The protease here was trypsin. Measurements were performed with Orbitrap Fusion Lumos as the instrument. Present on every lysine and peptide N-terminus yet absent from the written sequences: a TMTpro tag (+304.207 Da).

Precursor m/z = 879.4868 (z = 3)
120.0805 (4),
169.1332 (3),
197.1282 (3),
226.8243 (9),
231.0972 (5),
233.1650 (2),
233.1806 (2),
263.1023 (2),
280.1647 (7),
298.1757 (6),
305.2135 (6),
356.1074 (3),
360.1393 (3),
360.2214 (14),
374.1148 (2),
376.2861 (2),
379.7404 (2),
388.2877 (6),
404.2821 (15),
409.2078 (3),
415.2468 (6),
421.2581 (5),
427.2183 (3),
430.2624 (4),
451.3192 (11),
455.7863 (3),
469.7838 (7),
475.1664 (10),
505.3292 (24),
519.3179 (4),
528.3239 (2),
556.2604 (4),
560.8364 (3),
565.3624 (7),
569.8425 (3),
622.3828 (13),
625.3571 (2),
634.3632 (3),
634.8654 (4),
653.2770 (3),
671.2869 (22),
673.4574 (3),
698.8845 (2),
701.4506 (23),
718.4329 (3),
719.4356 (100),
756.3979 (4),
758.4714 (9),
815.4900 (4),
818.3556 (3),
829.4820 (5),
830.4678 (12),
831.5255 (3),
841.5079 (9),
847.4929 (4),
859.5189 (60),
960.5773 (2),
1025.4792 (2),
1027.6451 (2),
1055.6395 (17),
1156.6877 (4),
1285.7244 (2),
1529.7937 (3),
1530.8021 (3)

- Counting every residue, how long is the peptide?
  Number of residues: 19.

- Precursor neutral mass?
  Computed: 2635.439 Da. Method: (m/z − 1.00728) × 3.

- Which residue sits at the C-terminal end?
  Lysine [K].

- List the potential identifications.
  VTPVGTPVTEEDFLQPGNK 99%

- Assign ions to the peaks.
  {"y4": 719.4356, "b6": 859.5189, "b2": 505.3292, "b4": 701.4506, "int PVTEED": 671.2869, "b8": 1055.6395, "b1": 404.2821, "y4++": 360.2214, "y3": 622.3828, "y5-NH3": 830.4678, "y1": 451.3192, "int TEED": 475.1664, "b5": 758.4714, "b6-H2O": 841.5079, "int TPV-H2O": 280.1647, "y2": 565.3624, "int TPV": 298.1757, "whole tag": 305.2135, "int TE": 231.0972, "y5": 847.4929, "int PVTEE": 556.2604, "imm. F": 120.0805, "b9": 1156.6877, "int PV-CO": 169.1332, "int TEE": 360.1393, "int PV": 197.1282, "a6": 831.5255, "b12 iso1": 1530.8021, "a4": 673.4574, "int PVTE": 427.2183, "b12": 1529.7937, "a1": 376.2861, "int DF": 263.1023, "a8": 1027.6451, "y6": 960.5773, "b10": 1285.7244}

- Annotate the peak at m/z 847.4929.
  m/z 847.4929 is labelled y5, which refers to the last 5 residues (QPGNK), charge 1+.